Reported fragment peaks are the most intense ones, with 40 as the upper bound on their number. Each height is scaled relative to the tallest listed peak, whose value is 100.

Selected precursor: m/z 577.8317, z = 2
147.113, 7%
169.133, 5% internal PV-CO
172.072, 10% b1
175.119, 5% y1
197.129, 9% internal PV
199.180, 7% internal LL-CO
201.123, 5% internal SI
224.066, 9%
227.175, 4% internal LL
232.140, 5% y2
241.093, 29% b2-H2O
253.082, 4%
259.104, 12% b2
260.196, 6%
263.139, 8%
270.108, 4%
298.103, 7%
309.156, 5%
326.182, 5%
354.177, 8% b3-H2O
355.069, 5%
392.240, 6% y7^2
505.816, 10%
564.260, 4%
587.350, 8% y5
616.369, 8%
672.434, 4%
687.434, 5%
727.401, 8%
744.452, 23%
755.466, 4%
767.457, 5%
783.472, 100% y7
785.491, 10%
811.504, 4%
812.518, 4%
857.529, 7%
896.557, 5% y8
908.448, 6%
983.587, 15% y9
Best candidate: (carb)-QSIPVLLEGR, confident
Formula: C50H87N15O16
Monoisotopic mass: 1153.6455 Da
Precursor error: +2.9 ppm
Explained intensity: 59%
From protein: ATP-dependent DNA helicase DDX31 (DDX31, Q9H8H2)
Residues: 260-269
Taxon: Homo sapiens
Stretches of unproven order: P4-V5, L6-E8

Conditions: Sampled organism(s): Homo sapiens. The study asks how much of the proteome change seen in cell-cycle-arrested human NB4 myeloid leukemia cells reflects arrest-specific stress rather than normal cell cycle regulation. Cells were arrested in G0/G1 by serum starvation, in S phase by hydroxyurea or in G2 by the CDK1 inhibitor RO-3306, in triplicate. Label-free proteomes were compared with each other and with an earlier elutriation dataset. The sample: strain: NB4; material: cells; medium: RPMI-1640; method: label-free nanoLC-MS/MS, Q Exactive, Top10 HCD. Digestion enzyme: trypsin. The method of fragmentation was HCD.